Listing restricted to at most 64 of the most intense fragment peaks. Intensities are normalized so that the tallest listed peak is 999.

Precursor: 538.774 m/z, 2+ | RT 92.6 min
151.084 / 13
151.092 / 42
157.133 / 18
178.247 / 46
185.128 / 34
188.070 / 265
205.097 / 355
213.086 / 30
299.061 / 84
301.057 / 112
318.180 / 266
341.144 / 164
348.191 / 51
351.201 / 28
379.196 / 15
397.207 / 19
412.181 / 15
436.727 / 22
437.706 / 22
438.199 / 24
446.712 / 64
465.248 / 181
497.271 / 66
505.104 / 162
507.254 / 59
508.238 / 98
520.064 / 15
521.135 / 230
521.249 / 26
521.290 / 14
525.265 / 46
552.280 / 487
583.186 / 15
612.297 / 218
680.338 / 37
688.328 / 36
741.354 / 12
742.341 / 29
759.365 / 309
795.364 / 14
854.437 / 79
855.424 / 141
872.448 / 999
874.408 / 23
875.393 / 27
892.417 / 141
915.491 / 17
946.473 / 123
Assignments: 872.448 [b8] | 552.280 [y4] | 205.097 [y1] | 759.365 [b7] | 318.180 [y2] | 612.297 [b6] | 465.248 [y3] | 341.144 [internal PDQ] | 855.424 [b8-NH3] | 892.417 [y7] | 508.238 [b5-NH3] | 854.437 [b8-H2O] | 497.271 [a5] | 507.254 [b5-H2O] | 348.191 [internal SFL] | 525.265 [b5] | 680.338 [y5] | 688.328 [internal PDQSFL] | 185.128 [b2] | 213.086 [internal PD] | 742.341 [b7-NH3] | 875.393 [y7-NH3] | 874.408 [y7-H2O] | 397.207 [b4] | 157.133 [a2] | 379.196 [b4-H2O] | 795.364 [y6] | 741.354 [b7-H2O]
Rank 1: ALPDQSFLW
How sure: very high
Elemental formula: C52H73N11O14
Share of listed intensity explained: 75%
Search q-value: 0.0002
Source protein: Programmed cell death protein 6 (PDCD6, O75340)
Position in protein: 21-29
Protein's organism: Homo sapiens
Measured neutral mass: 1075.533 Da
Order not shown by the fragments: A1-L2

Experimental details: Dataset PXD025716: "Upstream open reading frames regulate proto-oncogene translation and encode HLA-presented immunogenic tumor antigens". Taxonomy: Homo sapiens. Sample conditions: material: CD34-enriched hematopoietic progenitor cells from mobilized blood; clinical group: benign (no hematological malignancy); extract: HLA class I peptides (W6/32 immunoaffinity); method: nano-LC-MS/MS, Orbitrap Fusion Lumos, CID, positive. Undigested sample; no protease applied. Precursors were fragmented using CID.